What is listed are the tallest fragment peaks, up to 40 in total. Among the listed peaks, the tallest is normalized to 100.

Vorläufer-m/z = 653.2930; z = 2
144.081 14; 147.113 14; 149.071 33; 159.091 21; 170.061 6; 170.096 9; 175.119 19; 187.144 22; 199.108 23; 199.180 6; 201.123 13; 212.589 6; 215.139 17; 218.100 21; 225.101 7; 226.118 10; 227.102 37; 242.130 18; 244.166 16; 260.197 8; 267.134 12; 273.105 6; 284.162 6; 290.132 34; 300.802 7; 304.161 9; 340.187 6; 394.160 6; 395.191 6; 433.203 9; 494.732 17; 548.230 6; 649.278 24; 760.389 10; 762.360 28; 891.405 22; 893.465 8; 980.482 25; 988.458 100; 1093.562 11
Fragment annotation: 159.091: immonium W, 175.119: y1, 187.144: internal-IT-CO, 199.108: internal-PE-CO, 215.139: internal-IT, 227.102: internal-PE, 290.132: a2, 304.161: y2, 340.187: internal-PEI, 433.203: y3, 494.732: y8(2+), 548.230: y4, 649.278: y5, 762.360: y6, 891.405: y7, 988.458: y8
Peptide matches:
1. WMPEITDEER [99%]
Theoretical neutral mass: 1304.5707 Da
Intensity explained: 59%
Source protein: Afamin (Afm, P36953)
Species: Rattus norvegicus

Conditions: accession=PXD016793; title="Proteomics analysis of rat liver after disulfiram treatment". Derived from Rattus norvegicus. The sample: strain: Sprague-Dawley; material: liver; treatment: none (standard diet alone); dose: 0 mg/kg body weight; medium: standard diet; time: 12 weeks. The proteins had been digested by trypsin. Acquired on Q Exactive with HCD.